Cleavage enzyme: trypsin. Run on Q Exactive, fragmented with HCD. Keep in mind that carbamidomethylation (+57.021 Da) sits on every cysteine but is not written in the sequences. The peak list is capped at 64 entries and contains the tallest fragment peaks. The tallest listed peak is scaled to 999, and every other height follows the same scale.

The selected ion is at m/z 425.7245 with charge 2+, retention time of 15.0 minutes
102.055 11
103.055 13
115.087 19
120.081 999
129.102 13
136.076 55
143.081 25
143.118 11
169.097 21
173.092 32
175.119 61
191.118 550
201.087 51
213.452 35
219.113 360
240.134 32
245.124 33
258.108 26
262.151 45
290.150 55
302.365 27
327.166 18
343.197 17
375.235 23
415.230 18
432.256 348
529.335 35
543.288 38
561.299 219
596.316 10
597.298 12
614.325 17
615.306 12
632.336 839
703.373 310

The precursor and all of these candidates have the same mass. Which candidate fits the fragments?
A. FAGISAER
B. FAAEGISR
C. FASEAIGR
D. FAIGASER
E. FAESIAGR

Answer: B

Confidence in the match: 99%
Labelled peaks: {"175.119": "y1", "262.151": "y2", "375.235": "y3", "432.256": "y4", "561.299": "y5", "632.336": "y6", "703.373": "y7", "219.113": "b2", "290.150": "b3", "245.124": "y2-17", "415.230": "y4-17", "543.288": "y5-18", "614.325": "y6-18", "615.306": "y6-17", "191.118": "a2", "115.087": "int. AA-28", "143.081": "int. AA", "173.092": "int. AE-28", "201.087": "int. AE", "258.108": "int. AEG", "102.055": "imm. E", "120.081": "imm. F"}